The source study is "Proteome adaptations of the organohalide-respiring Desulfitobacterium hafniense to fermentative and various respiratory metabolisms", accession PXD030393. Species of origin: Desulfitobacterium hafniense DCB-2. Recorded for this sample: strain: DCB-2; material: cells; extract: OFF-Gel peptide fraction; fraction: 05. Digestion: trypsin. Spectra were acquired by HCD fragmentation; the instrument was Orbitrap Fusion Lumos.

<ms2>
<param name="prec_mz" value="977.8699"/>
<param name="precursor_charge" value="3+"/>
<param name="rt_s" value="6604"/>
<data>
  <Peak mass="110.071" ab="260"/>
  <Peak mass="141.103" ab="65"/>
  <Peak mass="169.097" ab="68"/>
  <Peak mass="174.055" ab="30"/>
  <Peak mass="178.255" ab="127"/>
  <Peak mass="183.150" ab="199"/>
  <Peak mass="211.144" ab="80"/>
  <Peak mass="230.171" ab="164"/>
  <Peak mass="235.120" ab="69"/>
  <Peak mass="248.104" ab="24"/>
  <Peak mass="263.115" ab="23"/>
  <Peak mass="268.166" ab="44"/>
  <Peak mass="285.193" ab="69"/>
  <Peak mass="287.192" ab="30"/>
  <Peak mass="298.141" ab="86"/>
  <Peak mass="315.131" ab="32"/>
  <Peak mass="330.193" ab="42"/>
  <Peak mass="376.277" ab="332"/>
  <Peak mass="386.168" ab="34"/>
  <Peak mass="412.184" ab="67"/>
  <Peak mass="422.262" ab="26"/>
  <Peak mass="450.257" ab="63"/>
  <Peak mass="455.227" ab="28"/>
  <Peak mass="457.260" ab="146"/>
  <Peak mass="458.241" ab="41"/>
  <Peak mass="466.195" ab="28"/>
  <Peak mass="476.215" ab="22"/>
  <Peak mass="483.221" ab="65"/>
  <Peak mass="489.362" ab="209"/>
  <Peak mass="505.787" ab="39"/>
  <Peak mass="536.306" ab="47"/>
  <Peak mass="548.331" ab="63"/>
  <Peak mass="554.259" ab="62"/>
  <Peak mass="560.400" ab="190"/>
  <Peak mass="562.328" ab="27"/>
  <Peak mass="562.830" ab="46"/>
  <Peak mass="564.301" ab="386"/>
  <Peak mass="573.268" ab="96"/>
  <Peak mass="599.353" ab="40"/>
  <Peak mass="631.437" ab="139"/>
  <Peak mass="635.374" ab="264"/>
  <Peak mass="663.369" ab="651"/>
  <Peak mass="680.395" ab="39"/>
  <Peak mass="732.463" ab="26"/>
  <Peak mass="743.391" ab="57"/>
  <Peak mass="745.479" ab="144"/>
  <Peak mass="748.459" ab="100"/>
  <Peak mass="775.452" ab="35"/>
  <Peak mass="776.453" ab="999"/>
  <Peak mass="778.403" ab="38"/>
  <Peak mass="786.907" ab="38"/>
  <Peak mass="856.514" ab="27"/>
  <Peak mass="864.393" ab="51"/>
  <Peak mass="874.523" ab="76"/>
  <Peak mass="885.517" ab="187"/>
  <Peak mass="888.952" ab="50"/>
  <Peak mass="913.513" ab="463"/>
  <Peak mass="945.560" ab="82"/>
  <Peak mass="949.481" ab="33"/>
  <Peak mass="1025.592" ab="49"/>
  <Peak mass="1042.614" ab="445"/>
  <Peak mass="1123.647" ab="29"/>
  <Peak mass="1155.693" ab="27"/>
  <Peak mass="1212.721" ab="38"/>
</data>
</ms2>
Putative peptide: (tmt)-GYNVLHPIGW(kyn)DSFGLPAENAAIK(tmt)
Estimated confidence: fairly high, 85%
Also possible: something else (very low, 15%)
PTMs: a TMT 6/10/11-plex tag on the N-terminus, oxidation to kynurenine on W10 and a TMT 6/10/11-plex tag on K23
Molecular formula: C130[13C]8H209N31[15N]2O37
Theoretical neutral mass: 2930.5696 Da
Matched intensity: 91%
Backbone bonds with an ion: 20 of 22
Source protein: Leucine--tRNA ligase (leuS, B8FUR3)
Protein positions: 70-92
Taxon: Desulfitobacterium hafniense
Residues the ladder does not order: G9-D11
Peak annotations:
mz,ion
110.071,H immonium
141.103,internal-PA-CO
169.097,internal-PA
183.150,internal-PI-CO
211.144,internal-PI
230.171,tag ion
235.120,internal-HP
248.104,internal-GW(kyn)
268.166,internal-PIG
287.192,b1
298.141,internal-PAE
315.131,internal-AEN
376.277,y1
386.168,internal-AENA
412.184,internal-PAEN
422.262,a2
450.257,b2
457.260,b6++
458.241,internal-PIGW(kyn)
476.215,internal-IGW(kyn)D
483.221,internal-PAENA
489.362,y2
505.787,b7++
536.306,a3
554.259,internal-PAENAA
560.400,y3
562.328,b8++
564.301,b3
573.268,internal-PIGW(kyn)D
631.437,y4
635.374,a4
663.369,b4
680.395,y11++
743.391,b11++
745.479,y5
748.459,a5
776.453,b5
786.907,b12++
856.514,y6-H2O
874.523,y6
885.517,a6
888.952,b14++
913.513,b6
945.560,y7
1025.592,y8-NH3
1042.614,y8
1123.647,b8
1155.693,y9
1212.721,y10